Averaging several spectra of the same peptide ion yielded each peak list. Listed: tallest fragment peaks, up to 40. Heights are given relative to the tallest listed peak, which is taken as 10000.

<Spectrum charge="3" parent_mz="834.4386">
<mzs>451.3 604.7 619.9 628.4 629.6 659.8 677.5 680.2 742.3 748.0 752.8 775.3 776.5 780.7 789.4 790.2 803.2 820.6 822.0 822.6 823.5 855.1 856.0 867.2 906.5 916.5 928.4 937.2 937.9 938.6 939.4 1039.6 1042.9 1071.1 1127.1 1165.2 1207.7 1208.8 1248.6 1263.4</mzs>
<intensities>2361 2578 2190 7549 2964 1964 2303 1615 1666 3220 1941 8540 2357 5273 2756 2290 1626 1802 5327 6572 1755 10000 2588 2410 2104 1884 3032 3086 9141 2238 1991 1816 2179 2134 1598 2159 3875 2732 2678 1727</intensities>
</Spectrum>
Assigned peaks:
- 855.1: b14-H2O(2+)
- 937.9: b15(2+)
- 775.3: y7
- 628.4: y6
- 748.0: b12(2+)
- 928.4: b15-H2O(2+)
- 629.6: y6 iso1
- 789.4: b13-H2O(2+)
- 867.2: b5
- 1071.1: b18(2+)
- 906.5: y8
- 659.8: b10-H2O(2+)
Candidate sequences:
1) (itraq8)-DLYGNIVLSGGTTMFPGIADR (90%)
Formula: C104[13C]7H177N28[15N]O34S; Cleavages seen: 6 of 20; Order not fixed by the main ion series: D1-N5, I6-T12, P16-I18, A19-R21

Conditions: Derived from Arabidopsis thaliana. Fragmentation used: CID. Low-resolution MS/MS; allow 0.5 m/z on fragment masses.